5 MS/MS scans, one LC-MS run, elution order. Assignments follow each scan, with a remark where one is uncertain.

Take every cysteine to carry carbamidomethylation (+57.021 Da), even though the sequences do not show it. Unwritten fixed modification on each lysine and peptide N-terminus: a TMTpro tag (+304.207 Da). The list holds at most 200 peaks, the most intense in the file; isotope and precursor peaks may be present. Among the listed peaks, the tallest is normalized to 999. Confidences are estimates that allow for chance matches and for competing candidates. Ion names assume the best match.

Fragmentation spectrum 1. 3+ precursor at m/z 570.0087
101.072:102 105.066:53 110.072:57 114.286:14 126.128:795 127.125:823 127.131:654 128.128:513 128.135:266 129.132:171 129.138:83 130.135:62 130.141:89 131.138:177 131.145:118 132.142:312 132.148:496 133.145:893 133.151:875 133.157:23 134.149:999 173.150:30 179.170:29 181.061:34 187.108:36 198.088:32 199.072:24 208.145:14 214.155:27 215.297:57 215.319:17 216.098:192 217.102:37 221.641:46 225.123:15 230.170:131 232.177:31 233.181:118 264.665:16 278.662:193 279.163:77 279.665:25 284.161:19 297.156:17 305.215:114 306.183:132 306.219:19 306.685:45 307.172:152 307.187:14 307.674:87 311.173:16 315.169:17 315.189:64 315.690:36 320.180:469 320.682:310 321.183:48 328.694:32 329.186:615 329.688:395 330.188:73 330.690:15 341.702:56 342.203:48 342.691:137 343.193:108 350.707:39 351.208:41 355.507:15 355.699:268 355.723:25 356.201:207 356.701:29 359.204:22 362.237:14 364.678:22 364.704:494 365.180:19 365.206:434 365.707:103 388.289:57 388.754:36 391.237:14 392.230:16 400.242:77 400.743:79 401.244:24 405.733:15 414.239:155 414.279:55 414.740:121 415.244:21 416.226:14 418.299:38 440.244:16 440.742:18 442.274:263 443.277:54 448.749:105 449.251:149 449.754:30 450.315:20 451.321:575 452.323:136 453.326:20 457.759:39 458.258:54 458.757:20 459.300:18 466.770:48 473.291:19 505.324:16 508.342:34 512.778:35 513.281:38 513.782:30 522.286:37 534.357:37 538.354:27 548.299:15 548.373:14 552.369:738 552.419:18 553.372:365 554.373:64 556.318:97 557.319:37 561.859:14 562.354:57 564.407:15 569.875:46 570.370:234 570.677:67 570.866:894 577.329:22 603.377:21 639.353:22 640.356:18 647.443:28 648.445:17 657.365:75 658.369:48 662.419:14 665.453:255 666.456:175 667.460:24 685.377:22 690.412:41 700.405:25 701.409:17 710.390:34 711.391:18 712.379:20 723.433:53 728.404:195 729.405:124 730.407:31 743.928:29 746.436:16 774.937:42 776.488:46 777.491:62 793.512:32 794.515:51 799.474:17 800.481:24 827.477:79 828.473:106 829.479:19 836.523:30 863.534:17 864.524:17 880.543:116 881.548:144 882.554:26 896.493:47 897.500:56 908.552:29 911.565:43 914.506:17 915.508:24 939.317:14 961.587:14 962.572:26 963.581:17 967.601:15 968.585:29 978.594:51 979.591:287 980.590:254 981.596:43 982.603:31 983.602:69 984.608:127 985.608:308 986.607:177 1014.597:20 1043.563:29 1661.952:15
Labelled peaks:
451.321 y1 +K
552.369 y2 +T
665.453 y3 +L
793.512 y4 +Q
880.543 y5 +S
442.274 b1 +H
221.641 b1(2+)
556.318 b2 +N
278.662 b2(2+)
657.365 b3 +T
329.186 b3(2+)
728.404 b4 +A
364.704 b4(2+)
827.477 b5 +V
414.239 b5(2+)
914.506 b6 +S
457.759 b6(2+)
534.357 y2-18
647.443 y3-18
776.488 y4-17
639.353 b3-18
320.180 b3-18(2+)
710.390 b4-18
355.699 b4-18(2+)
896.493 b6-18
448.749 b6-18(2+)
512.778 b7-18(2+)
414.279 a1
700.405 a4
799.474 a5
187.108 int VS
198.088 int NT-18
216.098 int NT
297.156 int VSQ-18
315.169 int VSQ
101.072 Q immonium
110.072 H immonium
305.215 cleaved tag
126.128 reporter
127.125 reporter
127.131 reporter
128.128 reporter
128.135 reporter
129.132 reporter
129.138 reporter
130.135 reporter
130.141 reporter
131.138 reporter
131.145 reporter
132.142 reporter
132.148 reporter
133.145 reporter
133.151 reporter
133.157 reporter
134.149 reporter
217.102 int NT+i
279.163 b2(2+)+i
279.665 b2(2+)+2i
306.219 cleaved tag+i
320.682 b3-18(2+)+i
321.183 b3-18(2+)+2i
329.688 b3(2+)+i
330.188 b3(2+)+2i
330.690 b3(2+)+3i
356.201 b4-18(2+)+i
356.701 b4-18(2+)+2i
365.206 b4(2+)+i
365.707 b4(2+)+2i
414.740 b5(2+)+i
415.244 b5(2+)+2i
443.277 b1+i
449.251 b6-18(2+)+i
449.754 b6-18(2+)+2i
452.323 y1+i
453.326 y1+2i
458.258 b6(2+)+i
458.757 b6(2+)+2i
513.281 b7-18(2+)+i
513.782 b7-18(2+)+2i
553.372 y2+i
554.373 y2+2i
557.319 b2+i
640.356 b3-18+i
648.445 y3-18+i
658.369 b3+i
666.456 y3+i
667.460 y3+2i
701.409 a4+i
711.391 b4-18+i
729.405 b4+i
730.407 b4+2i
777.491 y4-17+i
794.515 y4+i
800.481 a5+i
828.473 b5+i
829.479 b5+2i
881.548 y5+i
882.554 y5+2i
897.500 b6-18+i
915.508 b6+i
Proposed sequence: HNTAVSQLTK isolated at M+1
Match confidence: 0.99
Calculated monoisotopic mass: 1705.9972 Da
Measured neutral mass: 1707.004 Da (M+1 peak)

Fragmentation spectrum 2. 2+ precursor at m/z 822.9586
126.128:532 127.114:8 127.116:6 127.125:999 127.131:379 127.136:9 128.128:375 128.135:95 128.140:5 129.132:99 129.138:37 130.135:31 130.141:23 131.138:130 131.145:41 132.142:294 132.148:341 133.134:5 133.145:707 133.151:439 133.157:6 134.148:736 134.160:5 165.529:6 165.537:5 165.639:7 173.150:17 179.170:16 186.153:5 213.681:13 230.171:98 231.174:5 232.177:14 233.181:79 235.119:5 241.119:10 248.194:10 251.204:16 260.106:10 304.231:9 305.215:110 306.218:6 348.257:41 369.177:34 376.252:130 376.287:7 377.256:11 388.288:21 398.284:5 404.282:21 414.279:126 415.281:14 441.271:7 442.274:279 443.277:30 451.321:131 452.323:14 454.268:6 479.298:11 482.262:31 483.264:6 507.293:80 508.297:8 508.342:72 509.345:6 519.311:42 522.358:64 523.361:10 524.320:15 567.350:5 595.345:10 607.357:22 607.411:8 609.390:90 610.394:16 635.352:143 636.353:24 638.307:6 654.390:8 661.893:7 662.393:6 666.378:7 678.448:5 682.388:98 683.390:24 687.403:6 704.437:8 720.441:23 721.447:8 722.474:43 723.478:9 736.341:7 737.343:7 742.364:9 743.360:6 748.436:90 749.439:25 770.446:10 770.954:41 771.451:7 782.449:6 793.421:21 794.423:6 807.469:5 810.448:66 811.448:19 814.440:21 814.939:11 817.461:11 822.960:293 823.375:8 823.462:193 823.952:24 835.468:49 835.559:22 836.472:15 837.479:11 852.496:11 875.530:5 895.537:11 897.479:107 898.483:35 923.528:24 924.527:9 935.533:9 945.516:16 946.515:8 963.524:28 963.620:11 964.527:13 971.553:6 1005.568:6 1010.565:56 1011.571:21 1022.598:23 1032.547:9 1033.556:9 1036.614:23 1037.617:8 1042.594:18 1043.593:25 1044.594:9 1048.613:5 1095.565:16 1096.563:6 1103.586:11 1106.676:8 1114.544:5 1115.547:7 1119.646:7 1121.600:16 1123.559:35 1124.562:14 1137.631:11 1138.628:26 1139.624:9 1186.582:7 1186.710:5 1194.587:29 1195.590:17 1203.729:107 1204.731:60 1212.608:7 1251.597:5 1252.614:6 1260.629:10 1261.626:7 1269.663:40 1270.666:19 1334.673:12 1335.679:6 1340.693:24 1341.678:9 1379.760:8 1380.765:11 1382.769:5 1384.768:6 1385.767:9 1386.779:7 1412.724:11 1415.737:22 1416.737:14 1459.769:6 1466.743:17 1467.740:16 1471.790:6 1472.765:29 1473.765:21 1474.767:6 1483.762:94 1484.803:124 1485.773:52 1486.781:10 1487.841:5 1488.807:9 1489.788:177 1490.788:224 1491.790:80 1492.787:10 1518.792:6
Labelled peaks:
451.321 y1 +K
522.358 y2 +A
682.388 y3 +C
810.448 y4 +Q
897.479 y5 +S
1010.565 y6 +L
1138.628 y7 +Q
1269.663 y8 +M
376.252 b1 +A
507.293 b2 +M
635.352 b3 +Q
748.436 b4 +L
835.468 b5 +S
963.524 b6 +Q
1123.559 b7 +C
1194.587 b8 +A
793.421 y4-17
1121.600 y7-17
817.461 b5-18
945.516 b6-18
348.257 a1
479.298 a2
607.357 a3
720.441 a4
807.469 a5
935.533 a6
1095.565 a7
814.440 parent-17(2+)
822.960 parent(2+)
305.215 cleaved tag
126.128 reporter
127.125 reporter
127.131 reporter
127.136 reporter
128.128 reporter
128.135 reporter
128.140 reporter
129.132 reporter
129.138 reporter
130.135 reporter
130.141 reporter
131.138 reporter
131.145 reporter
132.142 reporter
132.148 reporter
133.145 reporter
133.151 reporter
133.157 reporter
134.148 reporter
134.160 reporter
306.218 cleaved tag+i
377.256 b1+i
452.323 y1+i
508.297 b2+i
523.361 y2+i
636.353 b3+i
683.390 y3+i
721.447 a4+i
749.439 b4+i
794.423 y4-17+i
811.448 y4+i
814.939 parent-17(2+)+i
823.462 parent(2+)+i
836.472 b5+i
837.479 b5+2i
898.483 y5+i
946.515 b6-18+i
964.527 b6+i
1011.571 y6+i
1096.563 a7+i
1124.562 b7+i
1139.624 y7+i
1195.590 b8+i
1270.666 y8+i
Proposed sequence: AMQLSQCAK
Match confidence: 0.99
Calculated monoisotopic mass: 1643.8984 Da
Measured neutral mass: 1643.903 Da

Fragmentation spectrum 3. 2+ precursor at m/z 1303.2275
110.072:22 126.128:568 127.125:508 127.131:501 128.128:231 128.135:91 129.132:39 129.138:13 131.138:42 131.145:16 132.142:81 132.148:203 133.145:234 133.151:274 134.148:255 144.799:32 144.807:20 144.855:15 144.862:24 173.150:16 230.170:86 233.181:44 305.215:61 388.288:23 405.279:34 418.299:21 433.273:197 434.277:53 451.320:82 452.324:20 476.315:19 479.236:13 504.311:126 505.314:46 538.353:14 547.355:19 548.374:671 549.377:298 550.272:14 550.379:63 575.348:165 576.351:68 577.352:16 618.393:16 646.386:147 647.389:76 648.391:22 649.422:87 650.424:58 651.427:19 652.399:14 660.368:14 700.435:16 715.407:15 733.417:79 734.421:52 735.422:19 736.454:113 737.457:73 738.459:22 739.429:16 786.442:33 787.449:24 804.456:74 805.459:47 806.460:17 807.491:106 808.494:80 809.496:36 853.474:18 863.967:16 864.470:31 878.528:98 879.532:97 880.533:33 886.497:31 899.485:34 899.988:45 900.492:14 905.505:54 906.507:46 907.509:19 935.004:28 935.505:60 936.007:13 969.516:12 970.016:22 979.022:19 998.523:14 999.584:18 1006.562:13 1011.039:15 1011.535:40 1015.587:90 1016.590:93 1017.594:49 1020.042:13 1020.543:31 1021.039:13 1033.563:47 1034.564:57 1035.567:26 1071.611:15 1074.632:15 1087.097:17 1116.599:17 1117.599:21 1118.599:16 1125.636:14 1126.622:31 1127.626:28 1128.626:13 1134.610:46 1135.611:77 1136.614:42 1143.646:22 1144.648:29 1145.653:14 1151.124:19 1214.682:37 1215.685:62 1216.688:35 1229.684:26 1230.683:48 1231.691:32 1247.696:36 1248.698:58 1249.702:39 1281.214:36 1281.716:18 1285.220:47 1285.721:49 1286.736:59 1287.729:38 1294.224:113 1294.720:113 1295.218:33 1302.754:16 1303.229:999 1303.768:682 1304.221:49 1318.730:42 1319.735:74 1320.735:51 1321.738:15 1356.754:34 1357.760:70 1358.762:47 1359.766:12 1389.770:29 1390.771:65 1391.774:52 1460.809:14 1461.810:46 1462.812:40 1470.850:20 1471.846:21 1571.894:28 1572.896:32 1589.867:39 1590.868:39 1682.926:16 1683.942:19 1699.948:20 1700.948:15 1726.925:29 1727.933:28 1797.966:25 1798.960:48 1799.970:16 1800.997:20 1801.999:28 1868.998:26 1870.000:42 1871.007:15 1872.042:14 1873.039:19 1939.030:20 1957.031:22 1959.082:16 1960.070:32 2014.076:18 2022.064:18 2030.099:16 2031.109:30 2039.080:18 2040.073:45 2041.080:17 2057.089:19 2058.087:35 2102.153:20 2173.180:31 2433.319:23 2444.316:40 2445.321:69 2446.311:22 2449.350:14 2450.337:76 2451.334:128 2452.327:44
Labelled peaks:
451.320 y1 +K
548.374 y2 +P
649.422 y3 +T
736.454 y4 +S
807.491 y5 +A
878.528 y6 +A
1015.587 y7 +H
1143.646 y8 +Q
1214.682 y9 +A
1356.754 y11 +AA
433.273 b1 +Q
504.311 b2 +A
575.348 b3 +A
646.386 b4 +A
733.417 b5 +S
804.456 b6 +A
905.505 b7 +T
1033.563 b8 +Q
1134.610 b9 +T
1247.696 b10 +I
1318.730 b11 +A
1389.770 b12 +A
1460.809 b13 +A
1125.636 y8-18
1126.622 y8-17
715.407 b5-18
786.442 b6-18
1116.599 b9-18
1229.684 b10-18
405.279 a1
476.315 a2
547.355 a3
618.393 a4
110.072 H immonium
305.215 cleaved tag
126.128 reporter
127.125 reporter
127.131 reporter
128.128 reporter
128.135 reporter
129.132 reporter
129.138 reporter
131.138 reporter
131.145 reporter
132.142 reporter
132.148 reporter
133.145 reporter
133.151 reporter
134.148 reporter
434.277 b1+i
452.324 y1+i
505.314 b2+i
549.377 y2+i
550.379 y2+2i
576.351 b3+i
577.352 b3+2i
647.389 b4+i
648.391 b4+2i
650.424 y3+i
651.427 y3+2i
734.421 b5+i
735.422 b5+2i
737.457 y4+i
738.459 y4+2i
787.449 b6-18+i
805.459 b6+i
806.460 b6+2i
808.494 y5+i
809.496 y5+2i
879.532 y6+i
880.533 y6+2i
906.507 b7+i
907.509 b7+2i
1016.590 y7+i
1017.594 y7+2i
1034.564 b8+i
1035.567 b8+2i
1117.599 b9-18+i
1118.599 b9-18+2i
1127.626 y8-17+i
1128.626 y8-17+2i
1135.611 b9+i
1136.614 b9+2i
1144.648 y8+i
1145.653 y8+2i
1215.685 y9+i
1216.688 y9+2i
1230.683 b10-18+i
1231.691 b10-18+2i
1248.698 b10+i
1249.702 b10+2i
1319.735 b11+i
1320.735 b11+2i
1321.738 b11+3i
1357.760 y11+i
1358.762 y11+2i
1359.766 y11+3i
1390.771 b12+i
1391.774 b12+2i
1461.810 b13+i
1462.812 b13+2i
Proposed sequence: QAAASATQTIAAAQHAASTPK isolated at M+2
Match confidence: 0.60
Alternatives: QAAASATQTIAAAQ(+0.98)HAASTPK isolated at M+1 (0.40)
Measured neutral mass: 2604.440 Da (M+2 peak)

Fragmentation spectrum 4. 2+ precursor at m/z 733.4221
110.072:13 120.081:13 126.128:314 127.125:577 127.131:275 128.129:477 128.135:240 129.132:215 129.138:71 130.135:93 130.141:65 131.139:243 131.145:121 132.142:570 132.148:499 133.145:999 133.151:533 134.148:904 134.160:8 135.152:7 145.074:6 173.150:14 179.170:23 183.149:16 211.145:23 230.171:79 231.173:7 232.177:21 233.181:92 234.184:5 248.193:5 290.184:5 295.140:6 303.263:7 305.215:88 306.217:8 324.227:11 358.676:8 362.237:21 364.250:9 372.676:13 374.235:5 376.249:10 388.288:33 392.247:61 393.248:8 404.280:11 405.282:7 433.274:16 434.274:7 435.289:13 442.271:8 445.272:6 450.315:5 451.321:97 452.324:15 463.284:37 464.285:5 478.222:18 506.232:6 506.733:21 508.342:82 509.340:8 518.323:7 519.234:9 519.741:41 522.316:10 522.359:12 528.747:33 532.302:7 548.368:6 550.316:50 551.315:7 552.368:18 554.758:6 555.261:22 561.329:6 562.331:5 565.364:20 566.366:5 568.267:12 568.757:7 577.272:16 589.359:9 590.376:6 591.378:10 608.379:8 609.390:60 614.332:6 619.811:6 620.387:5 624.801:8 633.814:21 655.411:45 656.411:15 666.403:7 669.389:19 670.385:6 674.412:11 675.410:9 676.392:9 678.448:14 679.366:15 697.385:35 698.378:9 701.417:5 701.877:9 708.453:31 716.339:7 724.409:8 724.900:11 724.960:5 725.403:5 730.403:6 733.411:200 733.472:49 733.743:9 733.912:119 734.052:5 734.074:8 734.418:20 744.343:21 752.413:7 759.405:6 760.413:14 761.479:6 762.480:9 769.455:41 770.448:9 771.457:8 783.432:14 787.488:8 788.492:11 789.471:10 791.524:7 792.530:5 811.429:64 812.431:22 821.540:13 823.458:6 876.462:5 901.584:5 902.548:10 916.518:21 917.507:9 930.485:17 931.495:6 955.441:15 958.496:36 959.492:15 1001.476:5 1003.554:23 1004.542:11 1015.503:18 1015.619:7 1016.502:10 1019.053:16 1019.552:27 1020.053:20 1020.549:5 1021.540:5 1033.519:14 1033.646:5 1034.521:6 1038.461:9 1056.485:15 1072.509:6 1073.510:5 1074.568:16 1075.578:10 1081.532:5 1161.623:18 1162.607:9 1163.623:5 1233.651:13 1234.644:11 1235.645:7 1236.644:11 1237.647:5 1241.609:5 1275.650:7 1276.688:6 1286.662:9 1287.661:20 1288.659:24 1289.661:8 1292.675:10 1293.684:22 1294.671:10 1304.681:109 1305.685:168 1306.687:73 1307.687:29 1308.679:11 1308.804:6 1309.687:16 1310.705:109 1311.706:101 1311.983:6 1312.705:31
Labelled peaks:
451.321 y1 +K
508.342 y2 +G
655.411 y3 +F
769.455 y4 +N
916.518 y5 +F
1003.554 y6 +S
392.247 b1 +S
463.284 b2 +A
550.316 b3 +S
697.385 b4 +F
811.429 b5 +N
958.496 b6 +F
445.272 b2-18
532.302 b3-18
364.250 a1
435.289 a2
522.316 a3
669.389 a4
783.432 a5
724.409 parent-18(2+)
724.900 parent-17(2+)
120.081 F immonium
305.215 cleaved tag
126.128 reporter
127.125 reporter
127.131 reporter
128.129 reporter
128.135 reporter
129.132 reporter
129.138 reporter
130.135 reporter
130.141 reporter
131.139 reporter
131.145 reporter
132.142 reporter
132.148 reporter
133.145 reporter
133.151 reporter
134.148 reporter
134.160 reporter
135.152 reporter
306.217 cleaved tag+i
393.248 b1+i
452.324 y1+i
464.285 b2+i
551.315 b3+i
656.411 y3+i
725.403 parent-17(2+)+i
812.431 b5+i
959.492 b6+i
Proposed sequence: SASFNFGK
Match confidence: 0.99
Calculated monoisotopic mass: 1464.8222 Da
Measured neutral mass: 1464.830 Da

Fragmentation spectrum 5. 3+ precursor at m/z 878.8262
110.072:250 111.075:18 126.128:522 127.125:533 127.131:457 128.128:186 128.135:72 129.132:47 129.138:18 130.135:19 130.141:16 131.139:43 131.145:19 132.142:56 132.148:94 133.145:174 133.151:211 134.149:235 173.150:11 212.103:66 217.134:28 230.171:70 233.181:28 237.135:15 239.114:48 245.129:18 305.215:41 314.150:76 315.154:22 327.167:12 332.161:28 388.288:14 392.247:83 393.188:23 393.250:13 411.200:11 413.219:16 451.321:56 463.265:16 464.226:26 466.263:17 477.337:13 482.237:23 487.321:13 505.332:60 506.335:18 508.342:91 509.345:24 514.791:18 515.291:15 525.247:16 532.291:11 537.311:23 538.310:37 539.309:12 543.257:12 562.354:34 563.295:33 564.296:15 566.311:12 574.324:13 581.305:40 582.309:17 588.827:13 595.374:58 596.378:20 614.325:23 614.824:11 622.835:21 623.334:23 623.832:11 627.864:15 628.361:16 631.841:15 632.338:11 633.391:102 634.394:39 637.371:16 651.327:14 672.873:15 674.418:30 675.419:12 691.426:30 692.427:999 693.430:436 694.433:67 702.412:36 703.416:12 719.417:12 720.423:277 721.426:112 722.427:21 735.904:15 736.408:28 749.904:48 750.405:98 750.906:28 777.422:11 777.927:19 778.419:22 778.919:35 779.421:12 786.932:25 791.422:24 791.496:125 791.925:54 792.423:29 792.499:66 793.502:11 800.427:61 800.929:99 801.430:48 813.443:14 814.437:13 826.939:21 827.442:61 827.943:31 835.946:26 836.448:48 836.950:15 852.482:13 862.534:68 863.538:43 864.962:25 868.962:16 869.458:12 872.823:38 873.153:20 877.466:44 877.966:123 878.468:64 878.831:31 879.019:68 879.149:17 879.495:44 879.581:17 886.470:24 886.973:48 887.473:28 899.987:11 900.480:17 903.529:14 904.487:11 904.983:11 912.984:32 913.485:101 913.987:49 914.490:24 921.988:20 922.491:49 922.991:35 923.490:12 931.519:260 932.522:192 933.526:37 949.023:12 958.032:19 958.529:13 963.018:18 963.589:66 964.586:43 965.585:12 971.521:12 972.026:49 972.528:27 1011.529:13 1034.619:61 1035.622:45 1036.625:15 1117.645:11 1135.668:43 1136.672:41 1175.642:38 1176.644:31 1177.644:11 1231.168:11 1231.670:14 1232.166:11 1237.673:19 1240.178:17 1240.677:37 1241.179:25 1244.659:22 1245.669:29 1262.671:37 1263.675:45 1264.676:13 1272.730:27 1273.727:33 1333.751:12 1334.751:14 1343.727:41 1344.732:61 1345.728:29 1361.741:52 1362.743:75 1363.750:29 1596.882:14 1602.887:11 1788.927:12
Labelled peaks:
451.321 y1 +K
508.342 y2 +G
595.374 y3 +S
692.427 y4 +P
791.496 y5 +V
862.534 y6 +A
963.589 y7 +T
1034.619 y8 +A
1135.668 y9 +T
1272.730 y10 +H
392.247 b1 +S
505.332 b2 +I
562.354 b3 +G
633.391 b4 +A
720.423 b5 +S
931.519 b7 +PN
1175.642 b9 +PF
1262.671 b10 +S
1361.741 b11 +V
749.904 b12(2+) +H
800.427 b13(2+) +T
835.946 b14(2+) +A
886.470 b15(2+) +T
921.988 b16(2+) +A
971.521 b17(2+) +V
674.418 y4-18
627.864 y10-18(2+)
899.987 y15-18(2+)
900.480 y15-17(2+)
487.321 b2-18
702.412 b5-18
1244.659 b10-18
1343.727 b11-18
791.422 b13-18(2+)
826.939 b14-18(2+)
912.984 b16-18(2+)
963.018 b17-17(2+)
477.337 a2
903.529 a7
1333.751 a11
872.823 parent-17(3+)
212.103 int PN
217.134 int PF-28
237.135 int VH
239.114 int HT
245.129 int PF
314.150 int PFS-18
332.161 int PFS
411.200 int HTAT
543.257 int PNPFS
110.072 H immonium
305.215 cleaved tag
126.128 reporter
127.125 reporter
127.131 reporter
128.128 reporter
128.135 reporter
129.132 reporter
129.138 reporter
130.135 reporter
130.141 reporter
131.139 reporter
131.145 reporter
132.142 reporter
132.148 reporter
133.145 reporter
133.151 reporter
134.149 reporter
111.075 H immonium+i
315.154 int PFS-18+i
393.250 b1+i
506.335 b2+i
509.345 y2+i
596.378 y3+i
628.361 y10-18(2+)+i
634.394 b4+i
675.419 y4-18+i
693.430 y4+i
694.433 y4+2i
703.416 b5-18+i
721.426 b5+i
722.427 b5+2i
750.405 b12(2+)+i
750.906 b12(2+)+2i
791.925 b13-18(2+)+i
792.423 b13-18(2+)+2i
792.499 y5+i
793.502 y5+2i
800.929 b13(2+)+i
801.430 b13(2+)+2i
827.442 b14-18(2+)+i
827.943 b14-18(2+)+2i
836.448 b14(2+)+i
836.950 b14(2+)+2i
863.538 y6+i
873.153 parent-17(3+)+i
886.973 b15(2+)+i
887.473 b15(2+)+2i
913.485 b16-18(2+)+i
913.987 b16-18(2+)+2i
914.490 b16-18(2+)+3i
922.491 b16(2+)+i
922.991 b16(2+)+2i
923.490 b16(2+)+3i
932.522 b7+i
933.526 b7+2i
964.586 y7+i
965.585 y7+2i
972.026 b17(2+)+i
972.528 b17(2+)+2i
1035.622 y8+i
1036.625 y8+2i
1136.672 y9+i
1176.644 b9+i
1177.644 b9+2i
1245.669 b10-18+i
1263.675 b10+i
1264.676 b10+2i
1273.727 y10+i
1334.751 a11+i
1344.732 b11-18+i
1345.728 b11-18+2i
1362.743 b11+i
1363.750 b11+2i
Proposed sequence: SIGASPNPFSVHTATAVPSGK isolated at M+1
Match confidence: 0.99
Calculated monoisotopic mass: 2632.4470 Da
Measured neutral mass: 2633.457 Da (M+1 peak)

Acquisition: The biological source of the sample is Homo sapiens. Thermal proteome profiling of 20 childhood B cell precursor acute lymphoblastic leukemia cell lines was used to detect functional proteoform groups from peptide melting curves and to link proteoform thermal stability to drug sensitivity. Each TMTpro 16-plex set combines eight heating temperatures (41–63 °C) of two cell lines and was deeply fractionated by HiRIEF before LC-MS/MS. Conditions of this sample: material: cells; health: childhood B cell precursor acute lymphoblastic leukemia; extract: soluble protein after heat treatment; fraction: 57. Cleaved with trypsin. Precursors were fragmented using HCD; instrument: Q Exactive HF.